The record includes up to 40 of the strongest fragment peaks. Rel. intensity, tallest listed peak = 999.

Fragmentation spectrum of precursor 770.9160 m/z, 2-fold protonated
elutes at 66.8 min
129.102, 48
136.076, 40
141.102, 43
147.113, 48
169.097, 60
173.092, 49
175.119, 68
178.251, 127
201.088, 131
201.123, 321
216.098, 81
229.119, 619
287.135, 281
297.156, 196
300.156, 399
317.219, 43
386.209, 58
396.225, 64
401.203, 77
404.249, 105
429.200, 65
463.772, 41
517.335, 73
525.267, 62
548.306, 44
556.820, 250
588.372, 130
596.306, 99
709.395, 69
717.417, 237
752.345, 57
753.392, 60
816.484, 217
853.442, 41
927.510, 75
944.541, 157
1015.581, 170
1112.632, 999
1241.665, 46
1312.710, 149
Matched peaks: 129.102 (y1-H2O), 141.102 (int PA-CO), 147.113 (y1), 169.097 (int PA), 173.092 (int EA-CO), 201.088 (int EA), 201.123 (a2), 229.119 (b2), 297.156 (int PAQ), 300.156 (b3), 317.219 (y3), 396.225 (int PAQV), 401.203 (a4), 404.249 (y4), 429.200 (b4), 463.772 (y9-H2O²⁺), 517.335 (y5), 525.267 (int PAQVE), 548.306 (y11-NH3²⁺), 556.820 (y11²⁺), 588.372 (y6), 596.306 (int PAQVEA), 717.417 (y7), 816.484 (y8), 927.510 (y9-NH3), 944.541 (y9), 1015.581 (y10), 1112.632 (y11), 1241.665 (y12), 1312.710 (y13)
First choice: VEAEPAQVEALSGLK, probability 0.99
Formula: C67H113N17O24
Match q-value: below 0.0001
Observed mass: 1539.817 Da

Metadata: Organism: Moorella thermoacetica ATCC 39073. Experimental condition: strain: ATCC 39073. Digestion: trypsin. Instrument and fragmentation method: Orbitrap Fusion Lumos, HCD.